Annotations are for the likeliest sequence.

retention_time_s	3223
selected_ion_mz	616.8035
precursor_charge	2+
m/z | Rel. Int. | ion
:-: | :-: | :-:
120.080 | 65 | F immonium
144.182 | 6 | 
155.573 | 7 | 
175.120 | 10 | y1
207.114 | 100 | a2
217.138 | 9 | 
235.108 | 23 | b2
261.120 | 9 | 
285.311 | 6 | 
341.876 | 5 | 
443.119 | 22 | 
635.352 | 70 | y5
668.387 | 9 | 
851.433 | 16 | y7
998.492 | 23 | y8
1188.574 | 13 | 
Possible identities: {"SFFSEPYISR": 0.90}
Monoisotopic mass: 1231.5873 Da | Error: +4.1 ppm | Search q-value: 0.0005 | Protein match: Methyl-accepting chemotaxis protein (HMPREF9195_00703, A0AA87TFD2) | Residues: 137-146 | Stretches of unproven order: S1-F2, S4-E5, P6-S9

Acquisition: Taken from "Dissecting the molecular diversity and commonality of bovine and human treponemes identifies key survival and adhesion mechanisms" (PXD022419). Recorded for this sample: material: cell pellet. Cleaved with trypsin. Which instrument? Q Exactive.